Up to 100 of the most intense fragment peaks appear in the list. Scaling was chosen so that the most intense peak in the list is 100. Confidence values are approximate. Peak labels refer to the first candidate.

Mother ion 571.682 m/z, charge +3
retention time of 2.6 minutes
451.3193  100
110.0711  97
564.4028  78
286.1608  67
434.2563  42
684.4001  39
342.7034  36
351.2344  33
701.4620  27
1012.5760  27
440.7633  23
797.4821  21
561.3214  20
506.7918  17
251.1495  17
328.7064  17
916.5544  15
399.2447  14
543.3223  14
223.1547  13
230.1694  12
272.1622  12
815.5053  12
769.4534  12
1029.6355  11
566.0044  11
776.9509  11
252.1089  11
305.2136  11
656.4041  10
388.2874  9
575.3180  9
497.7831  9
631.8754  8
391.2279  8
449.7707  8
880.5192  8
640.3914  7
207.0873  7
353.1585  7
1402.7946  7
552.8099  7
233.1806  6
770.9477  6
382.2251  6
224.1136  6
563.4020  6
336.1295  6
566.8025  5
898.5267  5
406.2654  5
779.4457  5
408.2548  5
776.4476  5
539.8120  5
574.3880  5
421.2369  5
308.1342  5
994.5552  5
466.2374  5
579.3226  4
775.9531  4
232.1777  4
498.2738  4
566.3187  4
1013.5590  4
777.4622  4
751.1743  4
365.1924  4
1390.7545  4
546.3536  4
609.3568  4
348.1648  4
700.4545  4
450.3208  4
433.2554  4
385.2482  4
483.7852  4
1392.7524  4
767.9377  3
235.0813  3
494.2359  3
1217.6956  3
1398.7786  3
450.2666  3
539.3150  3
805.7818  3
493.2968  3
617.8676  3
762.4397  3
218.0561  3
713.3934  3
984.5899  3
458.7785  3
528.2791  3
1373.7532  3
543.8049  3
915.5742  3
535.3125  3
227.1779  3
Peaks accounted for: 451.3193 y1 +K(+304.21); 564.4028 y2 +L; 701.4620 y3 +H; 351.2344 y3^2; 815.5053 y4 +N; 408.2548 y4^2; 916.5544 y5 +T; 458.7785 y5^2; 1029.6355 y6 +L; 640.3914 y8^2 +HL; 434.2563 b1 +(+304.21)-E; 286.1608 b2^2 +H; 684.4001 b3 +L; 342.7034 b3^2; 797.4821 b4 +L; 399.2447 b4^2; 898.5267 b5 +T; 449.7707 b5^2; 1012.5760 b6 +N; 506.7918 b6^2; 575.3180 b7^2 +H; 450.2666 y5-NH3^2; 631.8754 y8-NH3^2; 880.5192 b5-H2O; 440.7633 b5-H2O^2; 994.5552 b6-H2O; 497.7831 b6-H2O^2; 498.2738 b6-NH3^2; 566.3187 b7-H2O^2; 566.8025 b7-NH3^2; 406.2654 a1; 543.3223 a2; 656.4041 a3; 566.0044 parent-NH3^3; 223.1547 HL-CO internal; 224.1136 NH-CO internal; 251.1495 HL internal; 252.1089 NH internal; 353.1585 TNH internal; 365.1924 NHL internal; 466.2374 LTNH internal; 110.0711 imm H; 305.2136 intact tag
Ranking:
- (+304.21)-EHLLTNHLK(+304.21) (confidence 99%)
Modified residues: a TMTpro tag on the N-terminus and a TMTpro tag on K9 | Chemical formula: C65[13C]14H131N17[15N]4O20 | Calculated mass: 1712.0230 Da | Matched intensity: 74% | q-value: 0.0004 | Measured neutral mass: 1712.024 Da

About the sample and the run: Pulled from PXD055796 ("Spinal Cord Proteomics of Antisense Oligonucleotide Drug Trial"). The sample was sourced from Homo sapiens. Sample details: run type: fraction series; material: spinal cord tissue; extract: high-pH reversed-phase peptide fraction; fraction: 05. The proteins were cleaved with trypsin. Precursors were fragmented using HCD; instrument: Orbitrap Astral.